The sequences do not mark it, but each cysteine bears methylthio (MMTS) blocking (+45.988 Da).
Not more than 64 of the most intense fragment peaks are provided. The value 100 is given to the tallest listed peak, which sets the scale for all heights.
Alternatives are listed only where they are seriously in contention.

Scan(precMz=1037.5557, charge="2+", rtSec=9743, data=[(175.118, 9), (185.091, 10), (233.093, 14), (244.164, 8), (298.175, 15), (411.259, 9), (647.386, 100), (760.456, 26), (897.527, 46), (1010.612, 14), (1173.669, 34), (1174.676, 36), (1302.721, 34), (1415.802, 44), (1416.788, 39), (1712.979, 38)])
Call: EMTPSILEYLHIPVIYR
How sure: 0.99
Elemental formula: C97H152N22O26S
Mass error: -0.0 ppm
Cleavages seen: 8 of 16
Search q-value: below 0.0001
Source protein: Cell membrane protein YLR413W (YLR413W, Q06689)
Protein positions: 440-456
Taxon: Saccharomyces cerevisiae
Order not fixed by the main ion series: E1-T3, P4-I6, H11-I12, P13-Y16
Annotated peaks:
175.118,y1
647.386,y5
897.527,y7
1010.612,y8
1173.669,y9
1302.721,y10
1415.802,y11
1712.979,y14
233.093,a2
185.091,internal PS
298.175,internal PSI
411.259,internal PSIL
1174.676,y9 iso1

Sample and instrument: Source organism: Saccharomyces cerevisiae. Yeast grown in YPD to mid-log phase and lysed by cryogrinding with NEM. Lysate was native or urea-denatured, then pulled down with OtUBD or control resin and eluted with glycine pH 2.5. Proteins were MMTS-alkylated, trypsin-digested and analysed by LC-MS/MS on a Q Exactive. Proteins were cut into peptides with trypsin. The instrument used was Q Exactive.